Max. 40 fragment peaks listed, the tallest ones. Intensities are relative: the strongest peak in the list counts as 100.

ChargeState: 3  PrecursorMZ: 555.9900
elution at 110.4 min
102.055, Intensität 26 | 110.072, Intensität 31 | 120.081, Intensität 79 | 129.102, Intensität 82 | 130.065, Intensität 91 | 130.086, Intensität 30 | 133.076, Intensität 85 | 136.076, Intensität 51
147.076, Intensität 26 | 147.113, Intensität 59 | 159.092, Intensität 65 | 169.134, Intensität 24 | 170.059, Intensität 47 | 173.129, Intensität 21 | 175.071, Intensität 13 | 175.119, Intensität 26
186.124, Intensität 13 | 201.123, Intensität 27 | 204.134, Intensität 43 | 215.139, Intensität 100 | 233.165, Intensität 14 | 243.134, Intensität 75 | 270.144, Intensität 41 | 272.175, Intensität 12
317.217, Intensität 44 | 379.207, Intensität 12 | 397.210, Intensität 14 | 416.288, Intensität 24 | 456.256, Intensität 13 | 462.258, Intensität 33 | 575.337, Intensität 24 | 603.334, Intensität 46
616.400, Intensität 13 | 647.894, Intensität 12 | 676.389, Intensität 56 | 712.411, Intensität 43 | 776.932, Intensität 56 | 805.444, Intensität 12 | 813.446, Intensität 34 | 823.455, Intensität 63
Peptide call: IEEIRLEGNPVVLGK 99%
PTMs: none
Calculated mass: 1664.9461 Da
Error: +1.2 ppm
Backbone bonds with an ion: 7 of 14
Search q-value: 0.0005
From protein: Mimecan (OGN, I0FLI0)
Protein positions: 267-281
Protein's organism: Macaca mulatta
Neutral mass: 1664.948 Da
Fragment matches:
* 147.113 = y1 +K
* 204.134 = y2 +G
* 317.217 = y3 +L
* 416.288 = y4 +V
* 647.894 = y12^2
* 712.411 = y13^2 +E
* 776.932 = y14^2 +E
* 243.134 = b2 +IE
* 129.102 = y1-H2O
* 130.086 = y1-NH3
* 186.124 = y2-H2O
* 215.139 = a2
* 456.256 = internal-RLEG
* 102.055 = immonium E

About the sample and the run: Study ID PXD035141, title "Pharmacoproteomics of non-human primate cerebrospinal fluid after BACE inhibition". This one is from Macaca mulatta. The sample: material: cerebrospinal fluid. Enzymatic digestion was performed using trypsin. The instrument in this experiment was Q Exactive; ions were fragmented by HCD.